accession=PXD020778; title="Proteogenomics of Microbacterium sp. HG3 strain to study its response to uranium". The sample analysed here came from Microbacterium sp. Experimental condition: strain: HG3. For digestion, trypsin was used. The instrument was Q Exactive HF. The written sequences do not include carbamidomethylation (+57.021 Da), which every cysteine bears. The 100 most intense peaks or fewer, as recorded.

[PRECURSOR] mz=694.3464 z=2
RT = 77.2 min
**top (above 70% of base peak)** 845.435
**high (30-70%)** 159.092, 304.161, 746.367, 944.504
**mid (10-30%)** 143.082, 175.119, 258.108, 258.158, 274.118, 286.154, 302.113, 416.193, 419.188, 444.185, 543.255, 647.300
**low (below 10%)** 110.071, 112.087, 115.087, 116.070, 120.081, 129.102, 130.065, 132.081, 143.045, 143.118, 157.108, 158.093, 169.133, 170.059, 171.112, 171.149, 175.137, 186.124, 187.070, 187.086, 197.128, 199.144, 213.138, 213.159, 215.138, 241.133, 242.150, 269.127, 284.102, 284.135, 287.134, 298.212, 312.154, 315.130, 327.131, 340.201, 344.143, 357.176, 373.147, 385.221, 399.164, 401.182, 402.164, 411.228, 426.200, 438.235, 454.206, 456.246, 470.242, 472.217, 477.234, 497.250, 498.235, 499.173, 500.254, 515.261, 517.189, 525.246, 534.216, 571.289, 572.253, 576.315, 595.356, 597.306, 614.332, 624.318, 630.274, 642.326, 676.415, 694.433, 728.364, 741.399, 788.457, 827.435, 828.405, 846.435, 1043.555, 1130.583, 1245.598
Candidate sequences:
  AADWVVVIDDER | near certain
Mods: none; Chemical formula: C61H94N16O21; Error: +0.2 ppm; Explained intensity: 84%; Bonds covered: 10 of 11; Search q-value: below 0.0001; Stretches of unproven order: none
Peak annotations:
y1	175.119
y2	304.161
y3	419.188
y4	534.216
y5	647.300
y6	746.367
y7	845.435
y8	944.504
y9	1130.583
b2	143.082
b3	258.108
b4	444.185
b5	543.255
b6	642.326
b7	741.399
y1-H2O	157.108
y1-NH3	158.093
y2-H2O	286.154
y2-NH3	287.134
y3-NH3	402.164
y4-NH3	517.189
y5-NH3	630.274
y7-NH3	828.405
b5-H2O	525.246
b6-H2O	624.318
a2	115.087
a4	416.193
a5	515.261
a6	614.332
int(VV-CO)	171.149
int(AD)	187.070
int(VV)	199.144
int(VI)	213.159
int(DW-CO)	274.118
int(VVV)	298.212
int(DW)	302.113
int(IDD)	344.143
int(ADW)	373.147
int(WVV)	385.221
int(DWV)	401.182
int(ADWV)	472.217
int(DWVV)	500.254
imm(R-NH3)	112.087
imm(W)	159.092
y7 isotope	846.435